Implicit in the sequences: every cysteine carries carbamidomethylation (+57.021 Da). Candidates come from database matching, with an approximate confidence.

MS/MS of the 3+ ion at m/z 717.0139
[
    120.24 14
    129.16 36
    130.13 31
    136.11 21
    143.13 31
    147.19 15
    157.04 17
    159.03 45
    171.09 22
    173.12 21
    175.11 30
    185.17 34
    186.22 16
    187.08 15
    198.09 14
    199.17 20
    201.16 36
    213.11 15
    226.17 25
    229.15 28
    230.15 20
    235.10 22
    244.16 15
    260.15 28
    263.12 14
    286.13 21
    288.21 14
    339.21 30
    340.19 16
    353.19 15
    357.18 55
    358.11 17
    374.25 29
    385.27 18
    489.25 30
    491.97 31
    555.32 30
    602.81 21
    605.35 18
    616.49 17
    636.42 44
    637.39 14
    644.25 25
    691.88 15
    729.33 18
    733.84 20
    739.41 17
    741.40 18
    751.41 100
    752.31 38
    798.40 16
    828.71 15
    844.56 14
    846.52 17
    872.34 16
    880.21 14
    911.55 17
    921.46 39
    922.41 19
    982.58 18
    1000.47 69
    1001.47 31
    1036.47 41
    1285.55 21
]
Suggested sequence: KPMPTWGSDLDGIDFDNIK 0.99
Chemical formula: C96H145N23O31S
Mass error: +0.1 ppm
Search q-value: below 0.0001
From protein: FeS assembly protein SufB (sufB, A0QWZ9)
Protein positions: 72-90
Observed mass: 2148.020 Da
Residues the ladder does not order: K1-P2, P4-T5, S8-D9
Annotation: y6 751.41, b9 1000.47, b3 357.18, Imm-W 159.03, y5 636.42, y9 1036.47, y8 921.46, y6 isotope 752.31, y1-H2O 129.16, b9-H2O²⁺ 491.97, b9 isotope 1001.47, b5 555.32, b3-H2O 339.21, y4 489.25, y3 374.25, y2 260.15, b2 226.17, b12 1285.55, y8 isotope 922.41, b6 741.40, b3 isotope 358.11, y7-H2O 846.52, b7 798.40, y1 147.19, y5 isotope 637.39, a2 198.09

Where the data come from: organism=Mycolicibacterium smegmatis. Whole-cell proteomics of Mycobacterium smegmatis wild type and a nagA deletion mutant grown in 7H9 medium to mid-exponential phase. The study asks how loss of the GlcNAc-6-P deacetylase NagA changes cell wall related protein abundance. Recorded for this sample: material: whole cells; medium: Middlebrook 7H9; time: mid-exponential phase (OD600 0.8); genotype: wild type. The digest was prepared with trypsin. Which instrument? Orbitrap Fusion. Fragment tolerance: 0.5 m/z.